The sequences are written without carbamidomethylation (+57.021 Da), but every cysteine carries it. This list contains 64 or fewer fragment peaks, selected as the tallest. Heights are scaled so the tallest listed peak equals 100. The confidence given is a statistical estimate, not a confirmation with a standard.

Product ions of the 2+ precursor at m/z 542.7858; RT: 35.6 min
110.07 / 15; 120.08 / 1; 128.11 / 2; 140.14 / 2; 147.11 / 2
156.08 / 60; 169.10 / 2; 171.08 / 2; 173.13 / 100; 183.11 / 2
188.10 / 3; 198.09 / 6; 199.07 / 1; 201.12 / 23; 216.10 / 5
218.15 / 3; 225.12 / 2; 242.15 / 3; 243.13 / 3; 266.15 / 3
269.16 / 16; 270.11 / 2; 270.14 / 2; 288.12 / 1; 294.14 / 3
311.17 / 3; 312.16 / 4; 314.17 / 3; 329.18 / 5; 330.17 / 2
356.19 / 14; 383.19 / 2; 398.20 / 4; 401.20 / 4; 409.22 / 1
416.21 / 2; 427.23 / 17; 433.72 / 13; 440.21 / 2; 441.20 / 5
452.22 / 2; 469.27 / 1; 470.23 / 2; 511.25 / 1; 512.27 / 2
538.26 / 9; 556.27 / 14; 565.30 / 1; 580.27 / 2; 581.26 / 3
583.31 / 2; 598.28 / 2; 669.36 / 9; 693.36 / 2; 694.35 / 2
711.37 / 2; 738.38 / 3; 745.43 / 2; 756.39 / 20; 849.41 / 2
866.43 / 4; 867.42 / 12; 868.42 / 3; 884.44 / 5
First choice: ISEAHSELAK, high, 98%
Explained intensity: 47%; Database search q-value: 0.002; Organism: Homo sapiens; Precursor neutral mass: 1083.557 Da; Stretches of unproven order: I1-S2, S6-L8
Matched peaks:
110.07 / 15 <Imm-H>; 120.08 / 1 <?>; 128.11 / 2 <?>; 140.14 / 2 <?>; 147.11 / 2 <y1>
156.08 / 60 <?>; 169.10 / 2 <?>; 171.08 / 2 <?>; 173.13 / 100 <a2>; 183.11 / 2 <b2-H2O>
188.10 / 3 <?>; 198.09 / 6 <?>; 199.07 / 1 <?>; 201.12 / 23 <b2>; 216.10 / 5 <?>
218.15 / 3 <y2>; 225.12 / 2 <internal EL-H2O>; 242.15 / 3 <?>; 243.13 / 3 <internal EL>; 266.15 / 3 <?>
269.16 / 16 <?>; 270.11 / 2 <internal SEA-H2O>; 270.14 / 2 <?>; 288.12 / 1 <internal SEA>; 294.14 / 3 <?>
311.17 / 3 <?>; 312.16 / 4 <b3-H2O>; 314.17 / 3 <internal ELA>; 329.18 / 5 <?>; 330.17 / 2 <b3>
356.19 / 14 <?>; 383.19 / 2 <b4-H2O>; 398.20 / 4 <?>; 401.20 / 4 <b4>; 409.22 / 1 <?>
416.21 / 2 <?>; 427.23 / 17 <?>; 433.72 / 13 <y8-H2O^2>; 440.21 / 2 <?>; 441.20 / 5 <?>
452.22 / 2 <?>; 469.27 / 1 <?>; 470.23 / 2 <?>; 511.25 / 1 <?>; 512.27 / 2 <?>
538.26 / 9 <b5>; 556.27 / 14 <?>; 565.30 / 1 <?>; 580.27 / 2 <?>; 581.26 / 3 <?>
583.31 / 2 <?>; 598.28 / 2 <?>; 669.36 / 9 <?>; 693.36 / 2 <?>; 694.35 / 2 <?>
711.37 / 2 <?>; 738.38 / 3 <y7-NH3>; 745.43 / 2 <?>; 756.39 / 20 <?>; 849.41 / 2 <b8-H2O>
866.43 / 4 <y8-H2O>; 867.42 / 12 <b8>; 868.42 / 3 <?>; 884.44 / 5 <y8>

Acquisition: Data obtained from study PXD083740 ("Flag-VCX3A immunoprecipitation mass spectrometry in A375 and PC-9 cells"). The sample was sourced from Homo sapiens. Conditions of this sample: material: nuclear extract; genotype: doxycycline-inducible 3xFlag-VCX3A; extract: anti-Flag immunoprecipitate. Proteins were subjected to digestion with trypsin. Spectra were recorded on Q Exactive HF using HCD fragmentation.